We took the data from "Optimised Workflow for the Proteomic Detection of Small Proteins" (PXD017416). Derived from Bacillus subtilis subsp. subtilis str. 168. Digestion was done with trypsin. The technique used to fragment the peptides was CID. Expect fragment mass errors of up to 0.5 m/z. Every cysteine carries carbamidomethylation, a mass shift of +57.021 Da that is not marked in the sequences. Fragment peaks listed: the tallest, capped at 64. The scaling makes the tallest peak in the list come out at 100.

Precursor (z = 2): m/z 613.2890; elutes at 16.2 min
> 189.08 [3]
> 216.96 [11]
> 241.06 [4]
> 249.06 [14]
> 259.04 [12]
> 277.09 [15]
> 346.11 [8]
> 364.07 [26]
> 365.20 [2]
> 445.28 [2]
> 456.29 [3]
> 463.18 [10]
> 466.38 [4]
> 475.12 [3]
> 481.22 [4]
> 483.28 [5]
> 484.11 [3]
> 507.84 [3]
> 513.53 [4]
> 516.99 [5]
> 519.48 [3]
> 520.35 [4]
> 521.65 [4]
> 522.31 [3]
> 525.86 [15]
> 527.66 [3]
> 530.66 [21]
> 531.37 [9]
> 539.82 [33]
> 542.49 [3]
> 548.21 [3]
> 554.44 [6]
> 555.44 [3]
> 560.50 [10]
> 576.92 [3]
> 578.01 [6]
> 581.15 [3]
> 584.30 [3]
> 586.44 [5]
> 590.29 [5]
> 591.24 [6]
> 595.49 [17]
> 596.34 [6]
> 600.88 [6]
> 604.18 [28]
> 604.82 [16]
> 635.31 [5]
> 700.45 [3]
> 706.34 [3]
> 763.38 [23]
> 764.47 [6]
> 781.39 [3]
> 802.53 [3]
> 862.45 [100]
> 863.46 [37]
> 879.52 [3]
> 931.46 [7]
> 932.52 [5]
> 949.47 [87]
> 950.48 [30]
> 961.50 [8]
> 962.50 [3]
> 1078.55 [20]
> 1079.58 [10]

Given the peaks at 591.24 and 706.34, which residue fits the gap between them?
Delta = 115.10; match: aspartate (D) (residue mass 115.03).

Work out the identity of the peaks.
463.18 -> y4, 591.24 -> y5, 706.34 -> y6, 520.35 -> b4, 635.31 -> b5, 763.38 -> b6, 1078.55 -> b9, 539.82 -> b9 2+, 445.28 -> y4-H2O, 249.06 -> a2, 259.04 -> y2-H2O or b2-H2O, 277.09 -> y2 or b2, 364.07 -> y3 or b3, 862.45 -> y7 or b7, 949.47 -> y8 or b8, 604.18 -> precursor-H2O 2+, 764.47 -> b6 iso1, 1079.58 -> b9 iso1

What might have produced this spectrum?
YISRDQVSEE (prob. 0.99)

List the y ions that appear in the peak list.
y4, y5 and y6.

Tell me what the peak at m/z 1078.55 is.
m/z: 1078.55 | Ion: b9 | Description: the first 9 residues (YISRDQVSE), charge 1+